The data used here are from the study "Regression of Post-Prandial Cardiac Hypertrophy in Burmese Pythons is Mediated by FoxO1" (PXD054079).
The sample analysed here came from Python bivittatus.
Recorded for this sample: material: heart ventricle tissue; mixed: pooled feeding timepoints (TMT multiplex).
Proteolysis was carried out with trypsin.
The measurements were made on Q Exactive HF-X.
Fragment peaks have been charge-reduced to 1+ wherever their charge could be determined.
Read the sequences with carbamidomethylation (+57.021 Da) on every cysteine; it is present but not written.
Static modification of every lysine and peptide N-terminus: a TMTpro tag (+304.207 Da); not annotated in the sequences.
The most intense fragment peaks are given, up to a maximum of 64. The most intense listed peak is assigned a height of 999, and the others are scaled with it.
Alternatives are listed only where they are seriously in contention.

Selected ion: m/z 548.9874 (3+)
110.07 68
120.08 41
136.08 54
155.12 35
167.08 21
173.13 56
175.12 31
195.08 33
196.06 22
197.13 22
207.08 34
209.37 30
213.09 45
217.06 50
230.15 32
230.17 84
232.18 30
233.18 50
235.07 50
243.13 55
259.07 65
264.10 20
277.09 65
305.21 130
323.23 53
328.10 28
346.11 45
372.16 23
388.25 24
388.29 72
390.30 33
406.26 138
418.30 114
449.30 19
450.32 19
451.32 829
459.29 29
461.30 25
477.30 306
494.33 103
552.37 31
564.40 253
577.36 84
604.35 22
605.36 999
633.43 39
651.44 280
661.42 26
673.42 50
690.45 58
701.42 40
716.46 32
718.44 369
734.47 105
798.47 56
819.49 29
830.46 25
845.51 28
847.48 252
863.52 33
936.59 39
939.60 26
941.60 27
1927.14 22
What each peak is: 207.08 [M(+15.99)S-CO internal]; 217.06 [M(+15.99)S-H2O internal]; 235.07 [M(+15.99)S internal]; 243.13 [LE internal]; 259.07 [EM(+15.99)-H2O internal]; 277.09 [EM(+15.99) internal]; 305.21 [cleaved tag]; 406.26 [b1]; 449.30 [a2]; 451.32 [y1]; 459.29 [b2-H2O]; 477.30 [b2]; 564.40 [y2]; 577.36 [a3]; 605.36 [b3]; 633.43 [y3-H2O]; 651.44 [y3]; 690.45 [a4]; 701.42 [b4-NH3]; 718.44 [b4]; 734.47 [y4-CH4SO]; 798.47 [y4]; 819.49 [a5]; 830.46 [b5-NH3]; 847.48 [b5]; 863.52 [y5-CH4SO]
Top candidate: TAQLEM(+15.99)SLK - 99%
Modified residues: oxidation on M6
Intensity explained: 74%
Bonds covered: 8 of 8
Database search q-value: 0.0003
Source protein: Plectin isoform X1 (LOC103048428, A0A9F3QTW4)
Protein positions: 1589-1597
Measured neutral mass: 1643.940 Da
Residues whose order the peaks leave open: none